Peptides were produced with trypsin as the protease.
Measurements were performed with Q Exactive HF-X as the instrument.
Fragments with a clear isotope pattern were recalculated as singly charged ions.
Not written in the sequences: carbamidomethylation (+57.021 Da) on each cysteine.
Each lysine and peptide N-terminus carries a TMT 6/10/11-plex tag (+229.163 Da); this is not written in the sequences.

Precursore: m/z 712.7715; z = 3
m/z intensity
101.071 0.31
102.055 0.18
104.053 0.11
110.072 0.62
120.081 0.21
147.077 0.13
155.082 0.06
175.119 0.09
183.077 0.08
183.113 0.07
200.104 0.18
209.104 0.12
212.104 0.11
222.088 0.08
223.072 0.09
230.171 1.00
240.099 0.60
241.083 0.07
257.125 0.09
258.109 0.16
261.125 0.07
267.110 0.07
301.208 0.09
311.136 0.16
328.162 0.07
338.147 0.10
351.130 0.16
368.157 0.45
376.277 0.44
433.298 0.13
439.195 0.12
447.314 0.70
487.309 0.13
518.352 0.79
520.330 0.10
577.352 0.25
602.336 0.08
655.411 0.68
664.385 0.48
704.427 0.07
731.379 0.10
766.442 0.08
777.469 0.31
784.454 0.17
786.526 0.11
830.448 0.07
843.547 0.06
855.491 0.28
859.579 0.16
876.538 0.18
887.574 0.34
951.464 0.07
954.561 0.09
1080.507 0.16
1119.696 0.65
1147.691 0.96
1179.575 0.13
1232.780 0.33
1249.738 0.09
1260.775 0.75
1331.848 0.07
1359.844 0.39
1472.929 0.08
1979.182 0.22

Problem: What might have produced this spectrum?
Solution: AQKTPYIVLSGSGK
Reliability: 99%

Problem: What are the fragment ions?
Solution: 230.171: cleaved tag, 1147.691: b6, 1260.775: b7, 1119.696: a6, 664.385: y5, 376.277: y1, 1359.844: b8, 887.574: b4, 1232.780: a7, 101.071: Q immonium, 777.469: y6, 577.352: y4, 876.538: y7, 859.579: a4, 433.298: y2, 786.526: b3, 520.330: y3, 301.208: b1, 1249.738: y10, 1472.929: b9, 1331.848: a8

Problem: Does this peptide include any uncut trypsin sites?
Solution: 1 missed, following K3.

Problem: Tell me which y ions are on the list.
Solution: y1, y2, y3, y4, y5, y6, y7 and y10.

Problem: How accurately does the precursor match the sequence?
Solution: m/z calculated: 712.7714. Resulting error: +0.2 ppm.

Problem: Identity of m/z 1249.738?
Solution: m/z 1249.738 corresponds to y10, i.e. the last 10 residues (PYIVLSGSGK), charge 1+.